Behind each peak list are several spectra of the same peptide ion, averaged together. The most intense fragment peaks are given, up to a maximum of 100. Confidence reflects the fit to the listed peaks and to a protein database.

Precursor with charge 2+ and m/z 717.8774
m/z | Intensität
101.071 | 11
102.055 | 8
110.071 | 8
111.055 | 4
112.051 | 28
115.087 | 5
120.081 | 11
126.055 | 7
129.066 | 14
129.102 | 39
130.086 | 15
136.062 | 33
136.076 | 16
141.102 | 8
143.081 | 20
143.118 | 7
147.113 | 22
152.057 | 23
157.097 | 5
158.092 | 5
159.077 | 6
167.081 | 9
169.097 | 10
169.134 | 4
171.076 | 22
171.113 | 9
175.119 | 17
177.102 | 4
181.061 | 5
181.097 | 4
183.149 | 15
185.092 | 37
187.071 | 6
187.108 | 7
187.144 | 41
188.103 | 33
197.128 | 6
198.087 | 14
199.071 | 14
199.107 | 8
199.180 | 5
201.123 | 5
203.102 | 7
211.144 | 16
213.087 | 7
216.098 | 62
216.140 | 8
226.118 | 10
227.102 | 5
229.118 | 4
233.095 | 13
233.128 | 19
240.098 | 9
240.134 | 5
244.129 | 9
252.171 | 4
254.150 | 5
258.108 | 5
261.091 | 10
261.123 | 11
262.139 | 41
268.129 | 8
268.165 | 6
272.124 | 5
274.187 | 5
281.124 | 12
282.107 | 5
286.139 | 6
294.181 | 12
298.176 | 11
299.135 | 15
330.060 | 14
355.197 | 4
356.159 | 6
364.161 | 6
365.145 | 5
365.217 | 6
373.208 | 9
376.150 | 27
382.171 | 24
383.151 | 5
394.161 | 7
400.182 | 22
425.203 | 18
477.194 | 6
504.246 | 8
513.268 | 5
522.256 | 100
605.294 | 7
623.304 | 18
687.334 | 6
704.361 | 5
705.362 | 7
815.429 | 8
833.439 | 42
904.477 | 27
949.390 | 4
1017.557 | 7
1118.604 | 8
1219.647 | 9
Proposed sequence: NTTTIAPLTPYDK, probability 99%
Mods: none; Theoretical neutral mass: 1433.7402 Da; Backbone bonds with an ion: 10 of 12; Order not fixed by the main ion series: N1-T2, P7-L8
Annotation:
- 147.113: y1
- 262.139: y2
- 425.203: y3
- 522.256: y4
- 623.304: y5
- 833.439: y7
- 904.477: y8
- 1017.557: y9
- 1118.604: y10
- 1219.647: y11
- 216.098: b2
- 129.102: y1-18
- 130.086: y1-17
- 244.129: y2-18
- 504.246: y4-18
- 605.294: y5-18
- 815.429: y7-18
- 198.087: b2-18
- 199.071: b2-17
- 299.135: b3-18
- 400.182: b4-18
- 513.268: b5-18
- 188.103: a2
- 376.150: internal PYD
- 477.194: internal TPYD
- 687.334: internal PLTPYD
- 136.076: Imm-Y

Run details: Organism: Escherichia coli. Fragmented by HCD.